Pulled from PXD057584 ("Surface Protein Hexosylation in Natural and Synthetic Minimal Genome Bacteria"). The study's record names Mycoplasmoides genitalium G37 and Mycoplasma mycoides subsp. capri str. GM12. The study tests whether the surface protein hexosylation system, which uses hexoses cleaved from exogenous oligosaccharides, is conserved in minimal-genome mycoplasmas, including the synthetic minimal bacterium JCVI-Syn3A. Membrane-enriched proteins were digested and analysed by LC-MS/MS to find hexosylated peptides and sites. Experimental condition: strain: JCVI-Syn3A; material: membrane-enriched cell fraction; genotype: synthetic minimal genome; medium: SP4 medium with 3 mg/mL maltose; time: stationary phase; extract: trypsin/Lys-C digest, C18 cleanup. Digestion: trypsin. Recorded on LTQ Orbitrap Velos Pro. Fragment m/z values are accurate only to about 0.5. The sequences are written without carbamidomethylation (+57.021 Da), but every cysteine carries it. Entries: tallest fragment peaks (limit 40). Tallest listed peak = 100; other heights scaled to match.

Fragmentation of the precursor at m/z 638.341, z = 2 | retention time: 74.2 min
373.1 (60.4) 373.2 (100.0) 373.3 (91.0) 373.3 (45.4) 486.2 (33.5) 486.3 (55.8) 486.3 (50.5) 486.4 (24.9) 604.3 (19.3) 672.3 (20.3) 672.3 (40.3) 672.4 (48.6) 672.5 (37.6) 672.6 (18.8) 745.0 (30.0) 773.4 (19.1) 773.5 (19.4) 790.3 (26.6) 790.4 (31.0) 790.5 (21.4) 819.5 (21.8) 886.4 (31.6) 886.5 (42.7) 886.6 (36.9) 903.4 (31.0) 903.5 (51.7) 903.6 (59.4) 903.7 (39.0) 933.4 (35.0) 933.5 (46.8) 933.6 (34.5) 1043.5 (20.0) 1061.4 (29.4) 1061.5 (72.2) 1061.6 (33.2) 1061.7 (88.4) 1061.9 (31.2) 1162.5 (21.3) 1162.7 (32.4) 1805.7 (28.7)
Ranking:
1. ITQNFWLPEK (99%)
PTMs: none | Backbone bonds with an ion: 7 of 9 | Protein: ribonucleoside-diphosphate reductase (nrdF, A0AAE2EI34) | Observed mass: 1274.667 Da | Residues whose order the peaks leave open: P8-K10
Fragment annotation: y3 (373.2), y4 (486.3), y5 (672.4), y6 (819.5), y7 (933.5), y8 (1061.7), y9 (1162.7), b5 (604.3), b6 (790.4), b7 (903.6), y8-H2O (1043.5), b6-NH3 (773.5)